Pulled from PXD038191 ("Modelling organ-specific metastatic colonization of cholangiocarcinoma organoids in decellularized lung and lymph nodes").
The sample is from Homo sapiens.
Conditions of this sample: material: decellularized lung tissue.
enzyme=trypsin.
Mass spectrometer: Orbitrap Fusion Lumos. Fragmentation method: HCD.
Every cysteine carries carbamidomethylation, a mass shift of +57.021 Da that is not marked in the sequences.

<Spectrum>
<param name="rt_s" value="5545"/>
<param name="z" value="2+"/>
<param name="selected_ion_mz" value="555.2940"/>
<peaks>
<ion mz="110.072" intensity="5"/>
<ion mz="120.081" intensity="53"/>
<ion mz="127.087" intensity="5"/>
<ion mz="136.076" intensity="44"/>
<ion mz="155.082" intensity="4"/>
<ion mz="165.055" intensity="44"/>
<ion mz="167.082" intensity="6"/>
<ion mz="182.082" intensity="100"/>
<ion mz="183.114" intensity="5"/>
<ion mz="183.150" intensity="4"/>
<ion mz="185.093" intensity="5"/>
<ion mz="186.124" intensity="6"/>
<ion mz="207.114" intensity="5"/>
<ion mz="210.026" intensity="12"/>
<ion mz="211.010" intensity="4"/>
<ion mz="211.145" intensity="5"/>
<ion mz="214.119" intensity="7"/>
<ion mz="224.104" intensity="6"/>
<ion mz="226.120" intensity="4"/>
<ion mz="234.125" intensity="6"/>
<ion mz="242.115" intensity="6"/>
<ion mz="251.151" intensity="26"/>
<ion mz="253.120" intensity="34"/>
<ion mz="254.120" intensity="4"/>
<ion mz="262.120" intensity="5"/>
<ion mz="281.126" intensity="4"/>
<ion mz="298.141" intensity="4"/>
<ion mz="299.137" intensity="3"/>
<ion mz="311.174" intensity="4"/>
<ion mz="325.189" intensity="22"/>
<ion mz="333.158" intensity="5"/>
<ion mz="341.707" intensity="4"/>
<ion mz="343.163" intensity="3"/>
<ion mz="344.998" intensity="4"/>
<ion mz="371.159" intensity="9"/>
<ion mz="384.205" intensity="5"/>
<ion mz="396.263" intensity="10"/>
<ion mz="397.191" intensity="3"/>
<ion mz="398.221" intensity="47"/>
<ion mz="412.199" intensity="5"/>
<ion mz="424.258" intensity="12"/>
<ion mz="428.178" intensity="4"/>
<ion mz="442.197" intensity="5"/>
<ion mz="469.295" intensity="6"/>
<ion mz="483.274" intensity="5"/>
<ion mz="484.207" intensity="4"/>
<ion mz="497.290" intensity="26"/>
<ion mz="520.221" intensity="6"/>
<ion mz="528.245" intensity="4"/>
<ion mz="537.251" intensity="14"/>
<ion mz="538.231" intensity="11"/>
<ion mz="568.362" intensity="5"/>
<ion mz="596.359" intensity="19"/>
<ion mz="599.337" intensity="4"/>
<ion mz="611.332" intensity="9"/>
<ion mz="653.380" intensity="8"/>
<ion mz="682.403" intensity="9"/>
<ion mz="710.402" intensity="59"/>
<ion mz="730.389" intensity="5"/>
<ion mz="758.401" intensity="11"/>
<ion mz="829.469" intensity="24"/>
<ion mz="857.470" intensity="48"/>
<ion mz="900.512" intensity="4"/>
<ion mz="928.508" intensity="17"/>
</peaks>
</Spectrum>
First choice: LHFVVGGFAY
Match confidence: almost certain
Alternatives: none close
Modified residues: none; Elemental formula: C56H76N12O12; Theoretical neutral mass: 1108.5706 Da; Precursor error: +2.6 ppm; Share of listed intensity explained: 63%; From protein: ADAMTS-like protein 1 (ADAMTSL1, Q8N6G6); Taxon: Homo sapiens; Cleavage: one end was not made by the enzyme; Stretches of unproven order: L1-H2
Peak identities: y1 (182.082); b7 (710.402); immonium F (120.081); b8 (857.470); b3 (398.221); immonium Y (136.076); y2 (253.120); b2 (251.151); b4 (497.290); b5 (596.359); b9 (928.508); a7 (682.403); b6 (653.380); int VGG (214.119); a4 (469.295); int GGF (262.120); a5 (568.362); int HFV (384.205); int HFVV (483.274); immonium H (110.072); int GGFA (333.158); a9 (900.512)